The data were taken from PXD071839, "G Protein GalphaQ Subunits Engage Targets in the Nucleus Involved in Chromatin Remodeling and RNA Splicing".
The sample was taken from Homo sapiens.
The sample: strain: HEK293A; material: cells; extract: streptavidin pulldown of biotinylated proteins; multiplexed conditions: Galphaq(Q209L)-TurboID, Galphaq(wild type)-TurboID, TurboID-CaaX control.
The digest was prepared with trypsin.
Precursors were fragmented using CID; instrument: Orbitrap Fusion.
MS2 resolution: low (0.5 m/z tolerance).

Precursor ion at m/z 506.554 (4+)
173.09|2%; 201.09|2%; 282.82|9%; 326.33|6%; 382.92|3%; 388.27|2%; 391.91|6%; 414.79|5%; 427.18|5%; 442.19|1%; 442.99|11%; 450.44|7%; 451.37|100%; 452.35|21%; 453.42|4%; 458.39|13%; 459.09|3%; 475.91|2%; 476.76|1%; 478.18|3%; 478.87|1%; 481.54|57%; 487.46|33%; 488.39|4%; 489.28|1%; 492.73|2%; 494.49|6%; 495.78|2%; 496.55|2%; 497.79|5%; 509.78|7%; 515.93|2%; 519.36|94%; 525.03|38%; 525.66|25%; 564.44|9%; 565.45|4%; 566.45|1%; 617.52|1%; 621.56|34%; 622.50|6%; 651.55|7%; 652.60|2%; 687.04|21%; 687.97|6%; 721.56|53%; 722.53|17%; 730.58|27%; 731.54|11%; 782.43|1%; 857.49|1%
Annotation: y(1) at 451.37; y(2) at 564.44; y(2)++ at 282.82; y(3) at 651.55; y(3)++ at 326.33; y(4) at 782.43; y(4)++ at 391.91; y(8)+++ at 525.03; b(2)++ at 442.99; b(5)++ at 621.56; b(6)++ at 687.04; b(7)++ at 730.58; b(7)-H2O++ at 721.56; y(2) M+1 at 565.45; y(3) M+1 at 652.60
Top candidate: (tmtpro)-FK(tmtpro)MPEMSIK(tmtpro)
Probability: 99%
PTMs: a TMTpro tag on the N-terminus, a TMTpro tag on K2 and a TMTpro tag on K9; Elemental formula: C74[13C]21H158N14[15N]6O22S2; Matched intensity: 48%; Protein: Neuroblast differentiation-associated protein AHNAK (AHNAK, Q09666); Organism: Homo sapiens; Observed mass: 2022.187 Da